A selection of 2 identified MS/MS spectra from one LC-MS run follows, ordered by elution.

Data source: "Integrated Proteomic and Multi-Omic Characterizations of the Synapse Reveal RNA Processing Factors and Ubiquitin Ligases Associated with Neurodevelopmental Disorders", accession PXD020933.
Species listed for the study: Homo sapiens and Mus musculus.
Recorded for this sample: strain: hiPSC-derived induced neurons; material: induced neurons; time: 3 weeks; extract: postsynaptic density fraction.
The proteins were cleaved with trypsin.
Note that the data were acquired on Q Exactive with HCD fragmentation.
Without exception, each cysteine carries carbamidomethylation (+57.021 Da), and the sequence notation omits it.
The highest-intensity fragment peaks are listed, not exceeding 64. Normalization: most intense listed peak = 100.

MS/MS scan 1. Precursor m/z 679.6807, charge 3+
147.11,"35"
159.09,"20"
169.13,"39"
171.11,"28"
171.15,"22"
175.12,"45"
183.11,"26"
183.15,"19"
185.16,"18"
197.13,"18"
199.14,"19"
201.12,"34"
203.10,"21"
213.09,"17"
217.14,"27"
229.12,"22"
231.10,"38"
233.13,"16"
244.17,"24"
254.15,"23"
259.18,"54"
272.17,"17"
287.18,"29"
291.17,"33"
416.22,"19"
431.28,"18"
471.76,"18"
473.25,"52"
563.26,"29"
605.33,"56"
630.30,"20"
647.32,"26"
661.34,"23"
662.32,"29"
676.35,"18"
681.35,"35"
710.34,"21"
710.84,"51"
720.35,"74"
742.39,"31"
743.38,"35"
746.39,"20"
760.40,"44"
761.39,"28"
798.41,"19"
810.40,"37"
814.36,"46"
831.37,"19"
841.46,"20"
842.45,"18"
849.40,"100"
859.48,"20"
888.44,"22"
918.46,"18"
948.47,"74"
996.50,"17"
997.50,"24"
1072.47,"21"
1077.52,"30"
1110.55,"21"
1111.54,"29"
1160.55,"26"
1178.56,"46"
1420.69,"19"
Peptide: QKGADFLVTEVENGGSLGSK isolated at M+1
Estimated confidence: 85%
Lower-ranked matches: none found
Theoretical neutral mass: 2035.0222 Da; Intensity explained: 20%
Assignments:
- y1, 147.11
- y3, 291.17
- b9-H2O(2+), 471.76
- y7, 605.33
- b6-NH3, 630.30
- b6, 647.32
- b7-H2O, 742.39
- b7-NH3, 743.38
- b7, 760.40
- b8-H2O, 841.46
- b8-NH3, 842.45
- b8, 859.48
- y12-NH3, 1160.55

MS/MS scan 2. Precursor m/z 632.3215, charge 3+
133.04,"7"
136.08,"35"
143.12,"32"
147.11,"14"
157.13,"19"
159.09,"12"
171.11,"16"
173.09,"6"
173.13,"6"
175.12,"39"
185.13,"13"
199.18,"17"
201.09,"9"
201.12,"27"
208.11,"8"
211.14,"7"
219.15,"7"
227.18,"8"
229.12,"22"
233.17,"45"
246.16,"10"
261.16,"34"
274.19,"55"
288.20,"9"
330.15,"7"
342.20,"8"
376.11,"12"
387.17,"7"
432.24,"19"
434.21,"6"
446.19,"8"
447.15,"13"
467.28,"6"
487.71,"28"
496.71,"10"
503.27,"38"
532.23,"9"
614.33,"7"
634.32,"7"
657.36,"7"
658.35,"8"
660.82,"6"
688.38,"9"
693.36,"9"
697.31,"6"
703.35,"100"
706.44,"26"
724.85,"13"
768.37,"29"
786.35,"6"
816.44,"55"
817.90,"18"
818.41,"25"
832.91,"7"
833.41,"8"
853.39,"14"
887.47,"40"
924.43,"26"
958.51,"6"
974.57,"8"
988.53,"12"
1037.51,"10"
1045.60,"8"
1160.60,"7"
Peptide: LFVSGACDASAKLWDVR
Estimated confidence: 99%
Lower-ranked matches: none found
Theoretical neutral mass: 1893.9407 Da; Error: +1.0 ppm; Intensity explained: 28%; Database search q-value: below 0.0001
Assignments:
- immonium C(cam), 133.04
- immonium W, 159.09
- y1, 175.12
- a2, 233.17
- b2, 261.16
- y2, 274.19
- b13(2+), 660.82
- y5, 688.38
- y13(2+), 724.85
- y14(2+), 768.37
- y15(2+), 817.90
- y15(2+) iso1, 818.41
- y9, 1045.60
- y10, 1160.60